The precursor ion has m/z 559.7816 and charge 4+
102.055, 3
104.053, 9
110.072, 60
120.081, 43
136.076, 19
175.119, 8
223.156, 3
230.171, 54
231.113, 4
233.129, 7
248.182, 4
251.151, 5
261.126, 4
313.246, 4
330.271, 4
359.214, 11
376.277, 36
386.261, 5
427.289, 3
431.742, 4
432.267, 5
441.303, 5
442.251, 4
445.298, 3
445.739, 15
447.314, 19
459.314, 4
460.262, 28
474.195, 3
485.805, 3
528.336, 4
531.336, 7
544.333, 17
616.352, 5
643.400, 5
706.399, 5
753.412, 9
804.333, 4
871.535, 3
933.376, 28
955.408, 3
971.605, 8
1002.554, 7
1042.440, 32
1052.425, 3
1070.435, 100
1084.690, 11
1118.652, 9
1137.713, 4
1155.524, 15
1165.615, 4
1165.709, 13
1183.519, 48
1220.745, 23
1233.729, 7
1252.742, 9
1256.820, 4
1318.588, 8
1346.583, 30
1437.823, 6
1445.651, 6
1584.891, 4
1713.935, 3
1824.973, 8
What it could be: {"DRSDC[+57.0215]LGEHLYVMVNAK[+229.1629]": 0.99}
Modified residues: carbamidomethylation on C5 and a TMT 6/10/11-plex tag on K17 | Molecular formula: C92[13C]4H155N26[15N]O30S2 | Calculated monoisotopic mass: 2235.0979 Da | Precursor error: -0.3 ppm | Backbone bonds with an ion: 9 of 16 | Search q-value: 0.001 | Protein match: Methylosome subunit pICln (CLNS1A, P54105) | Position in protein: 69-85 | Taxon: Homo sapiens | Stretches of unproven order: D1-D4, C5-G7, M13-N15
Marked peaks:
  102.055 immonium E
  104.053 immonium M
  110.072 immonium H
  136.076 immonium Y
  223.156 int HL-CO
  230.171 whole tag
  251.151 int HL
  376.277 y1
  447.314 y2
  474.195 b4
  544.333 y3-NH3
  643.400 y4-NH3
  804.333 b7
  933.376 b8
  1042.440 a9
  1052.425 b9-H2O
  1070.435 b9
  1155.524 a10
  1183.519 b10
  1318.588 a11
  1346.583 b11
  1445.651 b12
  1584.891 y12-H2O

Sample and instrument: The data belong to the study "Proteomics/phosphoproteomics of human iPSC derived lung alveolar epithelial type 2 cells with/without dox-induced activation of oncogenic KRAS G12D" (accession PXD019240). Organism: Homo sapiens. Conditions of this sample: strain: iPSC line with NKX2-1 GFP and SFTPC tdTomato reporters; material: iPSC-derived alveolar epithelial type 2 cells; genotype: doxycycline-inducible KRAS G12D in AAVS1; extract: whole proteome; tmt mix: doxycycline vs vehicle. The protein sample was treated with trypsin for digestion. Instrument of acquisition: Q Exactive HF-X. Fragment peaks have been charge-reduced to 1+ wherever their charge could be determined.